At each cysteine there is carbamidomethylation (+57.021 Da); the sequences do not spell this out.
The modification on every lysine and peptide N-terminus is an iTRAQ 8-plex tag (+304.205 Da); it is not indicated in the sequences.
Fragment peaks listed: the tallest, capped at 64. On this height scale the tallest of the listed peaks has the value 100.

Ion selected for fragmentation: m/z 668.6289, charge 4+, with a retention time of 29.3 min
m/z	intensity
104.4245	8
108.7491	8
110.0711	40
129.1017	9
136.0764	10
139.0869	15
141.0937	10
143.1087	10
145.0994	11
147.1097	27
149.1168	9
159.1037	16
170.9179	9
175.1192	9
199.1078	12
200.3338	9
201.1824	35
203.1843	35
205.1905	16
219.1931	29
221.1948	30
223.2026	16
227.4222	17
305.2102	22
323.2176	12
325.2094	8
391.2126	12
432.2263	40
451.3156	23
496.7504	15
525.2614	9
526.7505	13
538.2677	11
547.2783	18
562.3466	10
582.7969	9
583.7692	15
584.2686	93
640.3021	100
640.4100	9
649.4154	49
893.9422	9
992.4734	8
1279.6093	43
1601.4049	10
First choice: RSAEDETADLPTKPTK
Confidence: 99%
Modifications: only the fixed ones | Formula: C94[13C]21H195N30[15N]3O38 | Monoisotopic mass: 2670.4956 Da | Mass error: -3.4 ppm | Intensity explained: 38% | Cleavages seen: 8 of 15 | Neutral mass: 2670.486 Da | Residues the ladder does not order: R1-D5, P11-K13, P14-T15
Matched peaks:
451.32,y1
649.42,y3
325.21,y3^2
640.41,y6^2
432.23,b5^2
992.47,b6
496.75,b6^2
547.28,b7^2
582.80,b8^2
1279.61,b9
640.30,b9^2
538.27,b7-H2O^2
305.21,tag ion

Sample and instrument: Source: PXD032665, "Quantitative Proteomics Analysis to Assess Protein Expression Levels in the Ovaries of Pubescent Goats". Organism: Capra hircus. Recorded for this sample: strain: Anhui white goat; material: ovary; itraq mix: prepubertal and pubertal ovaries. The peptides come from proteins digested with trypsin. Run on Q Exactive HF.